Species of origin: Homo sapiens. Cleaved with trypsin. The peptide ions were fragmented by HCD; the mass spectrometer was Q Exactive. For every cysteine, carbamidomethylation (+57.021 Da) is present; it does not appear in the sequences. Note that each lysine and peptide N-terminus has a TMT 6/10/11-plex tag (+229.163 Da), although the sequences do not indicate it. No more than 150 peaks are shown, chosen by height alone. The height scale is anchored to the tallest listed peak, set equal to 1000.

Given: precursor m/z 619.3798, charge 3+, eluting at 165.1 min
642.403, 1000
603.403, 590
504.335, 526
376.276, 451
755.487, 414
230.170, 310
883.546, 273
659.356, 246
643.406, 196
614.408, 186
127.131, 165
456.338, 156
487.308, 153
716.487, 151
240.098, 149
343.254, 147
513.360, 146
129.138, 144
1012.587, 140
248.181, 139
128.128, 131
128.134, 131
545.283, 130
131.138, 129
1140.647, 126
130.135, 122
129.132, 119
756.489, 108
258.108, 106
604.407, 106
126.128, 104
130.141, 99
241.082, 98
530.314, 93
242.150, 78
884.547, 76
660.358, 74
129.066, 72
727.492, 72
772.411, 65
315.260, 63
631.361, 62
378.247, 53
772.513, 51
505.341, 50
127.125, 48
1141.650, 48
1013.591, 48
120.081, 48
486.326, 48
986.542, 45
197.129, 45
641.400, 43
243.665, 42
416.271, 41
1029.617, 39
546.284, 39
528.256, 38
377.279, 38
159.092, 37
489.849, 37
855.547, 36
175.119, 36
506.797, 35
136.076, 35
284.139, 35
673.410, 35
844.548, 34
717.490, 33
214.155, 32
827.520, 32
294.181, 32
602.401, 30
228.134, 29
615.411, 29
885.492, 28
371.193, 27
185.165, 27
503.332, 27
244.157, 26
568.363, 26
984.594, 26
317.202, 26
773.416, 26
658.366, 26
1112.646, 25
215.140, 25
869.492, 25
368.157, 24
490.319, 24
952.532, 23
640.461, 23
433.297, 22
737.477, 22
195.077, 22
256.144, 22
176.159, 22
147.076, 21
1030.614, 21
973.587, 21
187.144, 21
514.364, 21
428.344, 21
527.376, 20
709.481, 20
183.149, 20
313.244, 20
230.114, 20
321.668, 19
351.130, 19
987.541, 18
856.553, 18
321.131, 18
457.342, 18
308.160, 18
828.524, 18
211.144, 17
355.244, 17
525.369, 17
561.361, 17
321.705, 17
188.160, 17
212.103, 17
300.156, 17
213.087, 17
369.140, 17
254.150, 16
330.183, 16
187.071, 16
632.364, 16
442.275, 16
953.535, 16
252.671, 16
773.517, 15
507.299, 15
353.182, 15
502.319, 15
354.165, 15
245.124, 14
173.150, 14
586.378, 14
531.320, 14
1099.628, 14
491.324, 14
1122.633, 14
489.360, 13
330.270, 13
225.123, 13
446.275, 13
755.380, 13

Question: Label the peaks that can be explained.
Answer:
376.276 → y1
504.335 → y2
252.671 → y2^2+
603.403 → y3
716.487 → y4
844.548 → y5
973.587 → y6
343.254 → b1
456.338 → b2
513.360 → b3
642.403 → b4
755.487 → b5
883.546 → b6
1012.587 → b7
1140.647 → b8
486.326 → y2-H2O
487.308 → y2-NH3
244.157 → y2-NH3^2+
586.378 → y3-NH3
827.520 → y5-NH3
737.477 → b5-H2O
1122.633 → b8-H2O
315.260 → a1
428.344 → a2
614.408 → a4
727.492 → a5
855.547 → a6
984.594 → a7
1112.646 → a8
187.071 → int(GE)
214.155 → int(LQ-CO)
228.134 → int(VQ)
230.114 → int(QE-CO)
240.098 → int(QE-H2O)
242.150 → int(LQ)
258.108 → int(QE)
300.156 → int(LGE)
353.182 → int(ELQ-H2O)
371.193 → int(ELQ)
230.170 → tag ion
126.128 → reporter ion
127.125 → reporter ion
127.131 → reporter ion
128.128 → reporter ion
128.134 → reporter ion
129.132 → reporter ion
129.138 → reporter ion
130.135 → reporter ion
130.141 → reporter ion
131.138 → reporter ion
377.279 → y1 isotope
457.342 → b2 isotope
505.341 → y2 isotope
514.364 → b3 isotope
604.407 → y3 isotope
615.411 → a4 isotope
643.406 → b4 isotope
717.490 → y4 isotope
756.489 → b5 isotope
828.524 → y5-NH3 isotope
856.553 → a6 isotope
884.547 → b6 isotope
1013.591 → b7 isotope
1141.650 → b8 isotope

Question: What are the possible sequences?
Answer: LLGELQEQIVQK 99%

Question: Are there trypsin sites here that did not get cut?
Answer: Missed sites: 0.

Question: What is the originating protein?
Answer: A-kinase anchor protein 9 (AKAP9, Q99996), residues 358 to 369.

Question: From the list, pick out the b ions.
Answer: b1, b2, b3, b4, b5, b6, b7 and b8.

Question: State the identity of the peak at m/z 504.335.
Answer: Ion y2 is the peak at m/z 504.335: the last 2 residues (QK), charge 1+.